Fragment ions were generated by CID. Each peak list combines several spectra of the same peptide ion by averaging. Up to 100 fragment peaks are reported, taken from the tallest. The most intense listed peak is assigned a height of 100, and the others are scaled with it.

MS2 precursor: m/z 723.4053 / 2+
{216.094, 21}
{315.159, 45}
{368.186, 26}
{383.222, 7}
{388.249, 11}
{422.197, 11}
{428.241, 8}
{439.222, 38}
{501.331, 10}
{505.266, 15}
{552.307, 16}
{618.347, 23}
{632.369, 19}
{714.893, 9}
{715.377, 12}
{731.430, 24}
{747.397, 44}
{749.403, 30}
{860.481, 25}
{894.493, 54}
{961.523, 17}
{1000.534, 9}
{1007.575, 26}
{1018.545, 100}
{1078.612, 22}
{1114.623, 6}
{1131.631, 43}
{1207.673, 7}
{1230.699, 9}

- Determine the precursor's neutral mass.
  Multiplying (m/z − 1.00728) by 2 gives a neutral mass of 1444.796 Da.

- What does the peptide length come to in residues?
  14 residues.

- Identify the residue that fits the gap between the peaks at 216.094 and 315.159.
  Taking the difference yields 99.065, in agreement with valine (V), residue mass 99.068.

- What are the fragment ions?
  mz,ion
216.094,b2
315.159,b3
388.249,y4
428.241,b4
501.331,y5
632.369,y6
714.893,prec-NH3++
747.397,y7
860.481,y8
961.523,y9
1000.534,y10-H2O
1018.545,y10
1131.631,y11
1230.699,y12

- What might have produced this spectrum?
  TNVIGTLN(deam)MLGLAK, probability 99%